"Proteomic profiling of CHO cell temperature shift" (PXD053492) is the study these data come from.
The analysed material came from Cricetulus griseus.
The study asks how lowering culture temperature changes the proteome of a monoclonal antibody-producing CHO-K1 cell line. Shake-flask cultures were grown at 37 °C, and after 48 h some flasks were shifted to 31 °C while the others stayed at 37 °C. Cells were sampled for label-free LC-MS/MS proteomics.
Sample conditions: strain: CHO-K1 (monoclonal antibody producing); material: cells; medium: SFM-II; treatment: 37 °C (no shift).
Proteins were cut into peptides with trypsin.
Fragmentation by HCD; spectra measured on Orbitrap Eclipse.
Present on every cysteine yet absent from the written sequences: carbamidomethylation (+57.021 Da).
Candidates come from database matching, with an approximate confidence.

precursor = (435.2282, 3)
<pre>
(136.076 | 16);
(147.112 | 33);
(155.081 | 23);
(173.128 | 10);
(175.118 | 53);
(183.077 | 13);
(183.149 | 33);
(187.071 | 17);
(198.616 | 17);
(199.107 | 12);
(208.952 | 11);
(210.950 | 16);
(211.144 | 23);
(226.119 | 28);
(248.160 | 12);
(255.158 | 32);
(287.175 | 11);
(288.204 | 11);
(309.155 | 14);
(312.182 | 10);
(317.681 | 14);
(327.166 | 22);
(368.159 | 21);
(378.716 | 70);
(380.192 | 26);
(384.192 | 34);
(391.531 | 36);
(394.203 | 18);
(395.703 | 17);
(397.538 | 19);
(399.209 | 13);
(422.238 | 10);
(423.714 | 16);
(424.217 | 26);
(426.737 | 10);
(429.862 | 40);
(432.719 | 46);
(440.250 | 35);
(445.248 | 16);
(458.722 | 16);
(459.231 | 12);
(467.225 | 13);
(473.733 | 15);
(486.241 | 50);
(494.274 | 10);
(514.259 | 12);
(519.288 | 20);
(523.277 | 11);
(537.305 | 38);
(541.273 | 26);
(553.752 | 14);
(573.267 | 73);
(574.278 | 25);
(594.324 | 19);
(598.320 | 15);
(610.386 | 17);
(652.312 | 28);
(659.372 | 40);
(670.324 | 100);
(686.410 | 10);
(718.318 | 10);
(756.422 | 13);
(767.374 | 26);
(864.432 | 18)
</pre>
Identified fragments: y1 at 175.118, y2 at 312.182, y3 at 399.209, y4 at 486.241, y5 at 573.267, y6 at 670.324, y7 at 767.374, y7++ at 384.192, y8 at 864.432, y8++ at 432.719, b2 at 211.144, b4 at 440.250, b5 at 537.305, y6-H2O at 652.312, y8-H2O++ at 423.714, b4-H2O at 422.238, b5-H2O at 519.288, a2 at 183.149, internal TP at 199.107, internal PQ at 226.119, internal PQT-H2O at 309.155, internal PQT at 327.166, internal PQTP at 424.217
Proposed peptides:
1. LPQTPPPSSSHR [0.99]
Chemical formula: C56H90N18O18
Error: -4.0 ppm
Backbone bonds with an ion: 9 of 11
Taxon: Cricetulus griseus
Neutral mass: 1302.663 Da
Residues the ladder does not order: L1-P2, Q3-T4